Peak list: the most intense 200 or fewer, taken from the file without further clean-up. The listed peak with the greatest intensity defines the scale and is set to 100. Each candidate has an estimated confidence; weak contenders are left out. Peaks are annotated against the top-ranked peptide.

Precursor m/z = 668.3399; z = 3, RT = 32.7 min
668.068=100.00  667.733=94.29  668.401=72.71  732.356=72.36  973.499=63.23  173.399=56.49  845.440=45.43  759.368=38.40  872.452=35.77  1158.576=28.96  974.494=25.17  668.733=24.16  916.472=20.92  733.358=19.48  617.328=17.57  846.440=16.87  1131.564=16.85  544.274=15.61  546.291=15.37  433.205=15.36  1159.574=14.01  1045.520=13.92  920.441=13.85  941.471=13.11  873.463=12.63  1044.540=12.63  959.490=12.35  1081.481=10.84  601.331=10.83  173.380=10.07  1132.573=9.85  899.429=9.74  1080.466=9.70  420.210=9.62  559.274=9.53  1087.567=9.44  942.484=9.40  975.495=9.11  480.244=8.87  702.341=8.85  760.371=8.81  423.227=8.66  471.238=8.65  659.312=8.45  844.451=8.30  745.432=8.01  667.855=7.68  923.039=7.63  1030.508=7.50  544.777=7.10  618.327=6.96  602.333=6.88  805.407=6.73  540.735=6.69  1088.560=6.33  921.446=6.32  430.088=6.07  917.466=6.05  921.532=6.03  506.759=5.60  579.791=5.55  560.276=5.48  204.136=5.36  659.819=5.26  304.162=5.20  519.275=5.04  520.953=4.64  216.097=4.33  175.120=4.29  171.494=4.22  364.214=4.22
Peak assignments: 175.12 y1; 304.16 y2; 433.21 y3; 546.29 y4; 617.33 y5; 732.36 y6; 845.44 y7; 423.23 y7^2; 916.47 y8; 973.50 y9; 1044.54 y10; 1131.56 y11; 702.34 b6; 759.37 b7; 872.45 b8; 959.49 b9; 480.24 b9^2; 1030.51 b10; 544.27 b11^2; 1158.58 b12; 579.79 b12^2; 941.47 b9-18; 471.24 b9-18^2; 506.76 b10-18^2; 844.45 a8; 216.10 internal-SAG; 544.78 b11^2 iso1; 618.33 y5 iso1; 733.36 y6 iso1; 760.37 b7 iso1; 846.44 y7 iso1; 873.46 b8 iso1; 974.49 y9 iso1; 975.50 y9 iso2; 1132.57 y11 iso1; 1159.57 b12 iso1
Assignment: SRLESEGISAGALDAIEER (99%)
PTMs: none; Calculated mass: 2001.9967 Da; Share of listed intensity explained: 52%; From protein: Acetoin:2,6-dichlorophenolindophenol oxidoreductase subunit alpha (acoA2, A0A0D8FWH8); Protein's organism: Ferrimicrobium acidiphilum; Order not shown by the fragments: S1-E6

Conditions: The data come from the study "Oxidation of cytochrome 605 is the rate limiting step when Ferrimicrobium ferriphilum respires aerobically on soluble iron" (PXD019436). Source species: Ferrimicrobium acidiphilum DSM 19497. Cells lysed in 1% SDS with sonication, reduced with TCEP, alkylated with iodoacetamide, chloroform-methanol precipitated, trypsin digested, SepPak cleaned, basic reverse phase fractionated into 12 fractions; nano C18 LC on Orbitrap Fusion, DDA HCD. Experimental condition: run type: fraction series; strain: DSM 19497; material: cells; fraction: basic reverse phase fraction 05. Enzymatic digestion was performed using trypsin. Fragmentation was carried out by HCD, with Orbitrap Fusion as the instrument.